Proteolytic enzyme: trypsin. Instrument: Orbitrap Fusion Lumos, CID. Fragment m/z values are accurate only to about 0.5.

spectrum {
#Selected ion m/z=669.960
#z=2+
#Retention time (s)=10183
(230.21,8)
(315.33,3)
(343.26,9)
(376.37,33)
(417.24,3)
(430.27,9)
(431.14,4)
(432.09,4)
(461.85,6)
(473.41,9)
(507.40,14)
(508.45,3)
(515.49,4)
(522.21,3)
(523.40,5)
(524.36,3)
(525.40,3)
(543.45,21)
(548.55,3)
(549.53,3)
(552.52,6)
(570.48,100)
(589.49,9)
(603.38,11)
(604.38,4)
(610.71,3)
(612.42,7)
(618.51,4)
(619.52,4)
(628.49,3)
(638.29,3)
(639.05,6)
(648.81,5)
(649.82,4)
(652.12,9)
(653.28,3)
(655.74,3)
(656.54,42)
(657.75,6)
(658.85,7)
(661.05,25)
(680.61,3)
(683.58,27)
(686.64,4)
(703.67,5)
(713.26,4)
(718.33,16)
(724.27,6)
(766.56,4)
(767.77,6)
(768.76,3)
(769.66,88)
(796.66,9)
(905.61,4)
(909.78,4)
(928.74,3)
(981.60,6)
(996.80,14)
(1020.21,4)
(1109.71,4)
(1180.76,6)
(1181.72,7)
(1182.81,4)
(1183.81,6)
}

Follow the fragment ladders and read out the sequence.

The precursor appears at m/z 669.960 with charge 2+; its neutral mass is 1337.905 Da.

Starting from water plus a proton (19.018), the y series reads from the C-terminus:
y1 376.37: +357.35 = K(+229.16)
y2 473.41: +97.04 = P
y3 570.48: +97.07 = P
y4 683.58: +113.10 = L/I
y5 796.66: +113.08 = L/I
y6 909.78: +113.12 = L/I
y7 996.80: +87.02 = S
From the final y ion to the whole peptide (MH+): 342.11 = L/I with the terminal +229.16

Here is the b series, read from the N-terminus and starting from a proton (1.007):
b1 343.26: +342.25 = L/I with the terminal +229.16
b2 430.27: +87.01 = S
b3 543.45: +113.18 = L/I
b4 656.54: +113.09 = L/I
b5 769.66: +113.12 = L/I
Taking water and the last b ion from MH+ leaves 551.24 = a gap (residues unknown)

The spectrum is assigned to [+229.1629]-ISLIIPPK[+229.1629], calculated mass 1337.905 Da. The ladders do not distinguish L from I.

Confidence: 99%
Annotation:
315.33,a1
343.26,b1
376.37,y1
430.27,b2
431.14,b2 isotope
473.41,y2
515.49,a3
543.45,b3
552.52,y3-H2O
570.48,y3
656.54,b4
661.05,prec-H2O 2+
683.58,y4
769.66,b5
796.66,y5
909.78,y6
996.80,y7